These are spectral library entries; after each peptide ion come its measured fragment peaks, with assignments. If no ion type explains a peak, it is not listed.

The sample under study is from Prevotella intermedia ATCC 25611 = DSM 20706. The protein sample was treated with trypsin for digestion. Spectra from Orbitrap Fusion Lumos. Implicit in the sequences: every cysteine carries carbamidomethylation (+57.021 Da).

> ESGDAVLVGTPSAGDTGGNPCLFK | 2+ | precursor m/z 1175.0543
213.159 = 107 "VL internal"
244.092 = 79 "GDA internal"
258.090 = 96 "PC internal"
260.087 = 98 "SGD internal"
284.196 = 84 "AVL internal"
331.125 = 183 "SGDA internal"
371.119 = 358 "b4-H2O+"
371.174 = 132 "PCL internal"
389.130 = 85 "b4+"
442.157 = 455 "b5-H2O+"
460.167 = 238 "b5+"
531.240 = 135 "a6+"
541.225 = 370 "b6-H2O+"
559.236 = 339 "b6+"
644.325 = 95 "a7+"
654.310 = 177 "b7-H2O+"
664.349 = 973 "y5+"
672.319 = 239 "b7+"
778.393 = 117 "y6+"
835.412 = 102 "y7+"
892.435 = 196 "y8+"
993.482 = 414 "y9+"
1165.530 = 191 "y11+"
1236.567 = 131 "y12+"
1323.602 = 96 "y13+"
1403.636 = 105 "y14-NH3+"
1420.651 = 999 "y14+"
1521.697 = 146 "y15+"
1560.706 = 124 "y16-H2O+"
1578.720 = 699 "y16+"
1677.788 = 220 "y17+"
1790.870 = 105 "y18+"
P(correct): 99%